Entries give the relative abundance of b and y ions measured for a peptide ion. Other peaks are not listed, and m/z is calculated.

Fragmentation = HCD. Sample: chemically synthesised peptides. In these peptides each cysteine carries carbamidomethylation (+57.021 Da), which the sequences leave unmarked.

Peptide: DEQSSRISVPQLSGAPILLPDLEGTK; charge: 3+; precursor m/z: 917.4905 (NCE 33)
(147.113 2.9) [y1],(245.077 4.2) [b2],
(248.160 1.6) [y2],(305.182 10.3) [y3],
(373.135 2.6) [b3],(380.198 1.8) [y7(2+)],
(434.225 6.4) [y4],(452.212 2.2) [b8(2+)],
(460.167 1.2) [b4],(501.746 0.9) [b9(2+)],
(547.309 16.2) [y5],(550.273 2.9) [b10(2+)],
(598.350 10.8) [y11(2+)],(614.302 6.0) [b11(2+)],
(662.336 5.0) [y6],(670.844 7.0) [b12(2+)],
(703.301 5.0) [b6],(714.360 1.4) [b13(2+)],
(742.871 2.1) [b14(2+)],(759.388 100.0) [y7],
(778.389 3.1) [b15(2+)],(816.385 4.9) [b7],
(872.472 30.4) [y8],(874.993 1.8) [y17(2+)],
(903.417 11.7) [b8],(985.556 31.0) [y9],
(1002.485 99.6) [b9],(1098.641 5.8) [y10],
(1195.693 68.2) [y11],(1227.596 16.7) [b11],
(1266.730 2.6) [y12],(1323.752 6.5) [y13],
(1340.680 3.9) [b12],(1410.784 7.6) [y14],
(1427.713 1.8) [b13],(1484.734 3.7) [b14],
(1523.868 1.5) [y15],(1555.771 18.0) [b15]

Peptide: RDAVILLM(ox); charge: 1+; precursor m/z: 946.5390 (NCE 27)
(166.053 2.9) [y1],(272.135 29.5) [b2],
(279.137 2.8) [y2],(343.172 3.8) [b3],
(392.221 3.2) [y3],(442.241 6.6) [b4],
(505.305 2.1) [y4],(555.325 13.5) [b5],
(668.409 16.0) [b6],(781.493 100.0) [b7]

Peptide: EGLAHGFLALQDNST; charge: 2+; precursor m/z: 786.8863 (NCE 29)
(120.066 5.7) [y1],(187.071 3.9) [b2],
(207.098 21.3) [y2],(300.155 5.0) [b3],
(321.140 6.1) [y3],(371.193 1.8) [b4],
(413.216 1.7) [b8(2+)],(436.167 7.8) [y4],
(448.735 8.6) [b9(2+)],(505.277 5.1) [b10(2+)],
(508.251 21.5) [b5],(564.226 14.3) [y5],
(565.273 13.6) [b6],(569.306 4.9) [b11(2+)],
(626.820 8.0) [b12(2+)],(677.310 7.6) [y6],
(683.841 3.8) [b13(2+)],(712.341 32.8) [b7],
(727.357 17.8) [b14(2+)],(748.347 3.6) [y7],
(825.425 52.0) [b8],(896.462 100.0) [b9],
(1009.547 70.3) [b10],(1137.605 43.5) [b11],
(1252.632 20.4) [b12],(1273.617 2.3) [y12],
(1366.675 8.4) [b13]

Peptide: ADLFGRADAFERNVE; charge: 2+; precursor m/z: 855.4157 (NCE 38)
(148.060 8.2) [y1],(187.071 16.8) [b2],
(247.129 8.7) [y2],(300.155 36.9) [b3],
(361.172 0.8) [y3],(423.709 1.0) [b8(2+)],
(447.224 3.3) [b4],(459.227 1.7) [b9(2+)],
(504.245 8.0) [b5],(517.273 27.1) [y4],
(603.797 3.1) [y10(2+)],(632.307 5.8) [y11(2+)],
(646.315 7.5) [y5],(660.346 29.7) [b6],
(675.333 25.3) [b12(2+)],(705.842 7.4) [y12(2+)],
(731.383 7.3) [b7],(732.355 17.7) [b13(2+)],
(762.384 100.0) [y13(2+)],(781.889 4.4) [b14(2+)],
(793.384 9.3) [y6],(819.897 2.5) [y14(2+)],
(846.410 55.1) [b8],(864.421 62.3) [y7],
(917.448 15.1) [b9],(979.448 16.3) [y8],
(1050.485 24.8) [y9],(1064.516 12.0) [b10],
(1193.559 14.4) [b11]

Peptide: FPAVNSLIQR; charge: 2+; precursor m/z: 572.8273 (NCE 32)
(175.119 10.9) [y1],(245.128 31.1) [b2],
(303.178 6.9) [y2],(316.166 26.8) [b3],
(415.234 8.2) [b4],(416.262 12.2) [y3],
(450.767 0.8) [y8(2+)],(499.293 100.0) [y9(2+)],
(529.277 1.6) [b5],(529.346 9.5) [y4],
(616.378 26.9) [y5],(729.393 1.1) [b7],
(730.421 86.5) [y6],(829.489 65.9) [y7],
(900.526 95.4) [y8],(997.579 18.8) [y9]

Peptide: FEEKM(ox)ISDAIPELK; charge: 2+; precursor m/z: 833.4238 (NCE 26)
(147.113 6.4) [y1],(260.197 18.8) [y2],
(277.118 8.0) [b2],(389.239 2.3) [y3],
(406.161 7.7) [b3],(486.292 100.0) [y4],
(534.256 9.6) [b4],(590.781 1.1) [b10(2+)],
(599.376 4.4) [y5],(630.847 16.7) [y11(2+)],
(670.413 9.8) [y6],(681.291 7.6) [b5],
(695.368 27.5) [y12(2+)],(703.829 2.3) [b12(2+)],
(759.890 3.9) [y13(2+)],(760.371 3.9) [b13(2+)],
(785.440 5.0) [y7],(794.375 10.6) [b6],
(872.472 19.1) [y8],(881.407 2.8) [b7],
(985.556 12.2) [y9],(996.434 8.9) [b8],
(1067.471 7.0) [b9],(1132.592 15.7) [y10],
(1180.555 38.7) [b10],(1260.687 1.8) [y11],
(1389.729 2.0) [y12],(1406.651 5.5) [b12]

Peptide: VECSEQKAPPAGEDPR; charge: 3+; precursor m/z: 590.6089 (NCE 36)
(175.119 6.9) [y1],(229.118 10.0) [b2],
(272.172 100.0) [y2],(371.180 1.6) [y7(2+)],
(389.149 3.1) [b3],(419.706 3.0) [y8(2+)],
(573.263 3.1) [y5],(605.224 0.9) [b5],
(644.300 3.8) [y6],(733.282 1.6) [b6],
(741.353 15.1) [y7],(838.405 18.1) [y8],
(909.442 4.6) [y9],(932.414 7.0) [b8],
(1037.537 0.7) [y10]

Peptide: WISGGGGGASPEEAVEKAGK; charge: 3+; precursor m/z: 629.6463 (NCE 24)
(147.113 0.5) [y1],(204.134 1.0) [y2],
(275.171 1.3) [y3],(300.171 16.2) [b2],
(351.711 0.5) [y7(2+)],(387.203 2.5) [b3],
(403.266 1.0) [y4],(416.232 0.3) [y8(2+)],
(501.246 0.3) [b5],(529.280 4.3) [y10(2+)],
(532.309 1.5) [y5],(572.796 1.4) [y11(2+)],
(608.314 0.6) [y12(2+)],(615.289 0.4) [b7],
(631.377 1.3) [y6],(636.825 0.9) [y13(2+)],
(665.336 1.7) [y14(2+)],(693.847 2.9) [y15(2+)],
(702.414 1.3) [y7],(722.357 4.0) [y16(2+)],
(743.347 0.5) [b9],(750.868 11.8) [y17(2+)],
(794.384 100.0) [y18(2+)],(830.379 0.8) [b10],
(831.457 0.9) [y8],(850.926 6.6) [y19(2+)],
(960.500 0.4) [y9],(1056.474 0.3) [b12],
(1057.552 3.5) [y10],(1144.584 1.8) [y11],
(1185.517 0.3) [b13],(1215.622 0.4) [y12]

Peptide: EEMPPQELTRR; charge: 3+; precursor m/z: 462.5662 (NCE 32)
(175.119 14.3) [y1],(259.092 7.8) [b2],
(273.180 1.7) [y4(2+)],(331.220 2.8) [y2],
(337.701 1.4) [y5(2+)],(401.730 4.1) [y6(2+)],
(432.268 0.8) [y3],(450.257 79.1) [y7(2+)],
(498.783 100.0) [y8(2+)],(545.352 0.8) [y4],
(564.303 24.7) [y9(2+)],(628.824 3.5) [y10(2+)],
(674.394 1.3) [y5],(802.453 0.9) [y6],
(899.506 2.8) [y7]

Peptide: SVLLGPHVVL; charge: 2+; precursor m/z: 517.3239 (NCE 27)
(132.102 10.5) [y1],(187.108 100.0) [b2],
(231.170 5.0) [y2],(300.192 90.9) [b3],
(311.190 0.4) [y6(2+)],(330.239 0.4) [y3],
(352.708 0.6) [b7(2+)],(367.732 4.5) [y7(2+)],
(402.242 3.6) [b8(2+)],(413.276 12.4) [b4],
(424.274 29.4) [y8(2+)],(451.777 2.5) [b9(2+)],
(467.298 7.2) [y4],(470.297 2.8) [b5],
(473.808 0.9) [y9(2+)],(564.350 16.2) [y5],
(621.372 80.7) [y6],(704.409 1.3) [b7],
(734.456 57.1) [y7],(803.477 5.5) [b8],
(847.540 73.9) [y8],(902.546 7.6) [b9],
(946.608 0.5) [y9]

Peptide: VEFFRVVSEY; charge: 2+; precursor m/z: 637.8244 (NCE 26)
(182.081 45.9) [y1],(229.118 64.8) [b2],
(311.124 6.7) [y2],(376.187 7.0) [b3],
(389.716 3.1) [b6(2+)],(398.156 19.8) [y3],
(439.250 3.3) [b7(2+)],(482.766 3.2) [b8(2+)],
(497.224 3.4) [y4],(523.769 7.8) [y8(2+)],
(547.287 5.3) [b9(2+)],(588.290 1.3) [y9(2+)],
(596.293 1.7) [y5],(679.356 8.2) [b5],
(752.394 10.9) [y6],(778.425 17.1) [b6],
(877.493 79.8) [b7],(899.462 23.5) [y7],
(964.525 32.7) [b8],(1046.531 100.0) [y8],
(1093.568 58.4) [b9],(1175.573 17.0) [y9]

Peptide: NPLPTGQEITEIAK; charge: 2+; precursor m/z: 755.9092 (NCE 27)
(147.113 1.4) [y1],(212.103 16.3) [b2],
(218.150 3.4) [y2],(325.187 38.8) [b3],
(331.234 2.0) [y3],(422.240 0.4) [b4],
(460.277 1.1) [y4],(523.287 0.4) [b5],
(545.293 0.3) [y10(2+)],(561.324 2.7) [y5],
(593.819 25.7) [y11(2+)],(650.361 12.0) [y12(2+)],
(674.408 1.7) [y6],(698.888 4.2) [y13(2+)],
(803.451 2.5) [y7],(837.410 0.4) [b8],
(931.509 1.5) [y8],(950.494 0.7) [b9],
(988.531 5.6) [y9],(1089.579 6.0) [y10],
(1180.584 1.2) [b11],(1186.631 100.0) [y11],
(1293.668 0.5) [b12],(1299.715 4.5) [y12]